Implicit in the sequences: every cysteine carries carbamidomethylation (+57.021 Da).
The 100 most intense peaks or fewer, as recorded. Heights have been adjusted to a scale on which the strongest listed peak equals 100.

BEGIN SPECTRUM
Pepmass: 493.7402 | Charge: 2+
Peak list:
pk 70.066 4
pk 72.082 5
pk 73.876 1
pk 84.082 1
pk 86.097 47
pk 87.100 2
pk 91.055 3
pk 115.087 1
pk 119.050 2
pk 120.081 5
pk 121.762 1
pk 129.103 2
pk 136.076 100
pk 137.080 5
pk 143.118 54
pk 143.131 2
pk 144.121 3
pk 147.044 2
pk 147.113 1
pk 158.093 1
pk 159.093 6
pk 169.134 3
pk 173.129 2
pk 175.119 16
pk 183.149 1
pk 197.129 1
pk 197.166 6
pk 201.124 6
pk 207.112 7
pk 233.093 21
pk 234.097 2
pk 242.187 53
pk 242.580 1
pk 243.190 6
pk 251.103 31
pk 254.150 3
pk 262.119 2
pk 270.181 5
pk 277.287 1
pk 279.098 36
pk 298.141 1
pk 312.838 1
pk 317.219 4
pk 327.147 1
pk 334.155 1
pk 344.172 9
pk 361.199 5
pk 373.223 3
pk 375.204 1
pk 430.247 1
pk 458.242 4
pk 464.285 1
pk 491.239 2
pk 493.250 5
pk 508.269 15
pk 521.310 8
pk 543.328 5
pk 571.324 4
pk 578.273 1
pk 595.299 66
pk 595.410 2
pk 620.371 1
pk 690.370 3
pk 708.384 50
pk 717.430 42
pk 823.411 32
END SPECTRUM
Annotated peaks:
86.097,imm. L/I
87.100,imm. L/I isotope
120.081,imm. F
136.076,imm. Y
137.080,imm. Y isotope
158.093,y1-NH3
159.093,imm. W
173.129,int IS-CO
175.119,y1
201.124,int IS
251.103,a2
279.098,b2
334.155,int FW
344.172,y2-NH3
361.199,y2
491.239,y3-NH3
508.269,y3
578.273,y4-NH3
595.299,y4
690.370,y5-H2O
708.384,y5
823.411,y6
Putative peptide: YDISFWR 99%
Theoretical neutral mass: 985.4658 Da
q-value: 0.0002
Residues whose order the peaks leave open: none

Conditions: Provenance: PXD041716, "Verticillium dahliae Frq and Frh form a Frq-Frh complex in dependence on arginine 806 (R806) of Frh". Taxonomy: Verticillium dahliae JR2. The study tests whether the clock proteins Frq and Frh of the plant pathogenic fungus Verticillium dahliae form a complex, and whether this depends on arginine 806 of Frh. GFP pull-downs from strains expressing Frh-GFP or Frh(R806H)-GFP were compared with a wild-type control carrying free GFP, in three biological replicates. Experimental condition: strain: JR2; material: mycelium; medium: simulated xylem medium; time: 2 days; extract: GFP pull-down eluate. The proteins underwent trypsin digestion. The instrument was Q Exactive HF. Peaks come from MaxQuant's processed lists, in which most multiply charged fragments are given as 1+.